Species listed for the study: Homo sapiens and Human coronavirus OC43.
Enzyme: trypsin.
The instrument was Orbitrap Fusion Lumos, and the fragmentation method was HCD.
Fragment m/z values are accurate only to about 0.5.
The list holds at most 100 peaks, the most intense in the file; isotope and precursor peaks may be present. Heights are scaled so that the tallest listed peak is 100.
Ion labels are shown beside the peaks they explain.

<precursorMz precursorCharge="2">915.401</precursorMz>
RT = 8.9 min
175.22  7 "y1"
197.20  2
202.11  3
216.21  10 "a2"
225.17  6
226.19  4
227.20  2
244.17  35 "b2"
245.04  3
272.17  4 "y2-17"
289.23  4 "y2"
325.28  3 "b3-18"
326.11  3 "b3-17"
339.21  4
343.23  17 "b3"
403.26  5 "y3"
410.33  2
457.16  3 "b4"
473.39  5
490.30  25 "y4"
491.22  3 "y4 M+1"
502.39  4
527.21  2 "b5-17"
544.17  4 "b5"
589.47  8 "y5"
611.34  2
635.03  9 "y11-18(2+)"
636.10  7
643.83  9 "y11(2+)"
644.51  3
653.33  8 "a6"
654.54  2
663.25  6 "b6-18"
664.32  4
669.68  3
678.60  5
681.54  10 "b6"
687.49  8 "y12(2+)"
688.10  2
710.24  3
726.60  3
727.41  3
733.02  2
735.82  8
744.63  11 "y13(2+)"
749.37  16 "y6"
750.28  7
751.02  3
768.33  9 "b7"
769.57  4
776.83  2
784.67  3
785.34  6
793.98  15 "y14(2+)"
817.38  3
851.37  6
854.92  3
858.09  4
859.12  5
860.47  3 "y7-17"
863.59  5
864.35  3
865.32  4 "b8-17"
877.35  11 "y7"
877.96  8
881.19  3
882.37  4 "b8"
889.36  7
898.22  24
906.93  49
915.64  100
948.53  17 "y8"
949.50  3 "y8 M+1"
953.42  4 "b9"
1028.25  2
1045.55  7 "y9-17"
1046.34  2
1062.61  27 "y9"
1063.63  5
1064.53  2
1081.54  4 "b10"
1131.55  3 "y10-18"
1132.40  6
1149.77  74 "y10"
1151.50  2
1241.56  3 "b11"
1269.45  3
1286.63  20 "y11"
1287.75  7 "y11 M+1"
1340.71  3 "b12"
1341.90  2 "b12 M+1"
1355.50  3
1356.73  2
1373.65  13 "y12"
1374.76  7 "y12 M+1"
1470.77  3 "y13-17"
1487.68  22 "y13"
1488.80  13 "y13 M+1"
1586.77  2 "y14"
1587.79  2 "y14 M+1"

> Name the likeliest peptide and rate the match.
{"NEVNSHSNAQC(cam)VSNNR": "99%"}

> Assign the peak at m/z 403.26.
Peak at m/z 403.26, assigned y3: the last 3 residues (NNR), charge 1+.

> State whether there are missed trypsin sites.
None were missed.

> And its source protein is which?
Pericentriolar material 1 protein (PCM1, Q15154, Homo sapiens), residues 558 to 573.

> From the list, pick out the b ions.
b2, b3, b4, b5, b6, b7, b8, b9, b10, b11 and b12.